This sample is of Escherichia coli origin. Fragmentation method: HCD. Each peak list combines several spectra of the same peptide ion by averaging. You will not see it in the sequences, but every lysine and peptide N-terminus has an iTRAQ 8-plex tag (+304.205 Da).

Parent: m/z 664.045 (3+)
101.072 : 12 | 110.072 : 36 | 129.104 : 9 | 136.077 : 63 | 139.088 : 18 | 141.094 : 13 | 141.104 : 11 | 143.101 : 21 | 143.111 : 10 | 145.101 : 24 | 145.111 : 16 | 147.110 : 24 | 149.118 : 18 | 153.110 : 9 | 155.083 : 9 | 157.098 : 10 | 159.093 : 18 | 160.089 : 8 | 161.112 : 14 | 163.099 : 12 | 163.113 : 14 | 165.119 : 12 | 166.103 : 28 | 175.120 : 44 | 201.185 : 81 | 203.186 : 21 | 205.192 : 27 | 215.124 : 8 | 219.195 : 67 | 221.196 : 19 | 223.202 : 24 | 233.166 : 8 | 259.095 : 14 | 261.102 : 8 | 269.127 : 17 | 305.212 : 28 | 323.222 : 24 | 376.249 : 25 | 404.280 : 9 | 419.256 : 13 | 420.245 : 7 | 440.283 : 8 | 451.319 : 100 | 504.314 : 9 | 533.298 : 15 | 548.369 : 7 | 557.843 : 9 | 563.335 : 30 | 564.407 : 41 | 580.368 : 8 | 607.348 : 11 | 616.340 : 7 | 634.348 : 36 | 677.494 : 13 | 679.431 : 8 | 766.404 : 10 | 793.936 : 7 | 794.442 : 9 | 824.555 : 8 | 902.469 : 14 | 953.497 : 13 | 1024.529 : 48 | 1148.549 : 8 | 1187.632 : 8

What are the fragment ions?
451.319 → y1 +K
564.407 → y2 +L
677.494 → y3 +I
824.555 → y4 +F
419.256 → b1 +N
533.298 → b2 +N
634.348 → b3 +T
902.469 → b6 +PGN
616.340 → b3-H2O
1148.549 → b8-H2O
269.127 → int(PGN)
136.077 → imm Y
305.212 → whole tag

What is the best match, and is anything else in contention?
NNTPGNYTFILK [99%]